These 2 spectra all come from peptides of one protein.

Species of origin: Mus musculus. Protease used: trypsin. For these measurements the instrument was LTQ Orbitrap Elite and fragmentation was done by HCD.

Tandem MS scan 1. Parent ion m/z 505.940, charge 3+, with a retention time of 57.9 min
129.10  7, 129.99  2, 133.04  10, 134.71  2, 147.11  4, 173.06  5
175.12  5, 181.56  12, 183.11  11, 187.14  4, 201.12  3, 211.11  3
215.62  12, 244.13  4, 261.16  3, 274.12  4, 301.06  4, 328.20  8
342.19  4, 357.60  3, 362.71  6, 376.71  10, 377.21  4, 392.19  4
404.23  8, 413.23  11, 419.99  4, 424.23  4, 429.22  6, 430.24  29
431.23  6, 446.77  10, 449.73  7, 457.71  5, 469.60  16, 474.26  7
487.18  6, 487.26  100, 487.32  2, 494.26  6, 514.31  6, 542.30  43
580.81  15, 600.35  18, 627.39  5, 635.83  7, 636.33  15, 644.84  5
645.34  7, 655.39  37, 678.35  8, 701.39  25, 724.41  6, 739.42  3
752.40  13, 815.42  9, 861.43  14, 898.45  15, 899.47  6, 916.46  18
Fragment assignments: imm. C(cam) at 133.04; y1 at 175.12; y4++ at 215.62; y5++ at 244.13; internal-IC[Carbamidomethyl] at 274.12; b6++ at 328.20; y7-H2O++ at 342.19; b4 at 429.22; y4 at 430.24; b8-H2O++ at 449.73; y5 at 487.26; a5 at 514.31; b5 at 542.30; y6 at 600.35; a6 at 627.39; b6 at 655.39; y7 at 701.39; b7 at 815.42; y8 at 861.43; b8-H2O at 898.45; b8 at 916.46
Top candidate: RNTGIIC[Carbamidomethyl]TIGPASR [99%]

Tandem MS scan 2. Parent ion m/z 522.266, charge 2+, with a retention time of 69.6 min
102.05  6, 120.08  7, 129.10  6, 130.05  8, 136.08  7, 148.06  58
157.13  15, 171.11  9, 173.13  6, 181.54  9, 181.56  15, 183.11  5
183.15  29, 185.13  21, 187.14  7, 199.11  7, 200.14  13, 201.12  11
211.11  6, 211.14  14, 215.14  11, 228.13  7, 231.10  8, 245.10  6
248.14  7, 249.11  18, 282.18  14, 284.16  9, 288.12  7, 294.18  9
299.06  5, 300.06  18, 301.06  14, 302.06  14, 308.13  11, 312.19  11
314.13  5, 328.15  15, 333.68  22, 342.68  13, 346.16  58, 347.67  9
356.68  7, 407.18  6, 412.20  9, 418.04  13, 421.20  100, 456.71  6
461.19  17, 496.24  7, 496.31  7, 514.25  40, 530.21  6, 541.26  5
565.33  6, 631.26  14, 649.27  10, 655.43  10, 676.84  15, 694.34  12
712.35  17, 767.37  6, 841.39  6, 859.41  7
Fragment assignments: imm. E at 102.05; y1-H2O at 130.05; y1 at 148.06; a2 at 157.13; b2 at 185.13; y2-H2O at 231.10; y2 at 249.11; b3 at 282.18; internal-PIT-H2O at 294.18; internal-PIT at 312.19; y3-H2O at 328.15; y3 at 346.16; y4 at 461.19; b5 at 496.31; internal-PITSD at 514.25; y5-H2O at 530.21; b6-H2O at 565.33; y6-H2O at 631.26; y6 at 649.27; y8-H2O at 841.39; y8 at 859.41
Top candidate: LAPITSDPTE [99%]

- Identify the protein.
  Pyruvate kinase PKM (Pkm, P52480).

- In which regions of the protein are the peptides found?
  RNTGIICTIGPASR (43-56), LAPITSDPTE (401-410).

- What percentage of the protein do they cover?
  They account for 24 of the protein's 531 residues (5%).